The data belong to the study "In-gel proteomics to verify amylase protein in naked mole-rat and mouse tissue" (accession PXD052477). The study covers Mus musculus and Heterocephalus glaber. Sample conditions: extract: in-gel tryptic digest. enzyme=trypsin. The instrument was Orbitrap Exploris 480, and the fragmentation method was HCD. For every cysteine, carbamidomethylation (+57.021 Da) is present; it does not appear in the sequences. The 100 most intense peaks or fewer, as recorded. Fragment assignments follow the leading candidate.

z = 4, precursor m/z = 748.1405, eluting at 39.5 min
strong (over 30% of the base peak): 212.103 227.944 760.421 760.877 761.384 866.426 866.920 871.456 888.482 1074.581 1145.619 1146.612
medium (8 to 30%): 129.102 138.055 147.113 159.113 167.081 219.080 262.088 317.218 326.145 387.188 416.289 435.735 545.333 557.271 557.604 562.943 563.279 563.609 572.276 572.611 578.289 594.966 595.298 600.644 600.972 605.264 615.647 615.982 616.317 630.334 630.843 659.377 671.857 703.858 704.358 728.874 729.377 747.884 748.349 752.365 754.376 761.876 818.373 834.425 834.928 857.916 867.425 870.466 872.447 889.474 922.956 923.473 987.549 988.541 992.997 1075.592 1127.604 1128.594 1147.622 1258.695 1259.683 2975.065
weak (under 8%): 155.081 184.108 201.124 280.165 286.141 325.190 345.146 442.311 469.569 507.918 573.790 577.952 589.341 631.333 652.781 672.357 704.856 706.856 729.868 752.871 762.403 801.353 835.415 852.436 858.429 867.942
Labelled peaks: 129.102: y1-H2O, 147.113: y1, 155.081: b2-CH4SO, 159.113: y3 2+, 184.108: internal-NP-CO, 201.124: internal-TV, 212.103: internal-NP, 219.080: b2, 262.088: internal-M(+15.99)N, 286.141: internal-EVG, 317.218: y3, 325.190: internal-PNI, 326.145: internal-NPN, 387.188: internal-KEE, 416.289: y4, 435.735: y8-H2O 2+, 469.569: b12 3+, 545.333: y5, 573.790: b10 2+, 577.952: b15 3+, 578.289: b15 3+ M+1, 605.264: b5, 615.647: b16 3+, 615.982: b16 3+ M+1, 616.317: b16 3+ M+2, 630.334: b11 2+, 659.377: y6, 703.858: b12 2+, 704.358: b12 2+ M+1, 704.856: b12 2+ M+2, 752.365: b13-NH3 2+, 752.871: b13-NH3 2+ M+1, 754.376: b7-CH4SO, 760.421: y7, 760.877: b13 2+, 761.384: b13 2+ M+1, 801.353: b7-NH3, 818.373: b7, 857.916: b15-NH3 2+, 866.426: b15 2+, 866.920: b15 2+ M+1, 867.425: b15 2+ M+2, 870.466: y8-H2O, 871.456: y8-NH3, 888.482: y8, 922.956: b16 2+, 987.549: y9, 992.997: b18-H2O 2+, 1074.581: y10, 1075.592: y10 M+1, 1127.604: y11-H2O, 1145.619: y11, 1258.695: y12, 1259.683: b11
Interpretation: AM(+15.99)KEENVKTVLM(+15.99)NPNIASVQTNEVGLK, probability 99%
Precursor error: +2.3 ppm
Intensity explained: 67%
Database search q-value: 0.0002